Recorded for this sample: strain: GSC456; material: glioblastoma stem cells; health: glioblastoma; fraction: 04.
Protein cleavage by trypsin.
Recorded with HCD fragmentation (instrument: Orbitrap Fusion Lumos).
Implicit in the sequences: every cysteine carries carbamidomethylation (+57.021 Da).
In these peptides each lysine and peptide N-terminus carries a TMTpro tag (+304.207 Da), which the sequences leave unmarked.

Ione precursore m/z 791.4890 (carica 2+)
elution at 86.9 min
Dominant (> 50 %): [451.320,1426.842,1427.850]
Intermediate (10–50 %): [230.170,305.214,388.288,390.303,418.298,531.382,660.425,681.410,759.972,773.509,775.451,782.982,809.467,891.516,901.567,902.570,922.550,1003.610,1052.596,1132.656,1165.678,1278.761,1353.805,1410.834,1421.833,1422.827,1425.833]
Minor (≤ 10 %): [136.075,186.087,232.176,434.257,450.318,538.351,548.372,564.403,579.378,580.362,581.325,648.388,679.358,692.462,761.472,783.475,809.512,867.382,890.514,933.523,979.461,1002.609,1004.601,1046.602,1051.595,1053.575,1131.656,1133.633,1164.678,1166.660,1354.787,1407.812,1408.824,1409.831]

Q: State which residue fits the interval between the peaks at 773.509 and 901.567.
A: The gap is 128.058, which matches glutamine (Q), residue mass 128.059.

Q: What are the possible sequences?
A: LLEIQTEK [near certain, 99%]

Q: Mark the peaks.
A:
- y1, 451.320
- y2, 580.362
- y3, 681.410
- y4, 809.467
- y5, 922.550
- y6, 1051.595
- y7, 1164.678
- b1, 418.298
- b2, 531.382
- b3, 660.425
- b4, 773.509
- b5, 901.567
- b6, 1002.609
- b7, 1131.656
- a1, 390.303
- precursor-NH3^2, 782.982
- tag ion, 305.214
Likely interfering peptide: LLEDSALSK (2+, m/z 792.48): y2 538.351, b4 775.451, b6 933.523, b7 1046.602, y7 1053.575, b8 1133.633, y8 1166.660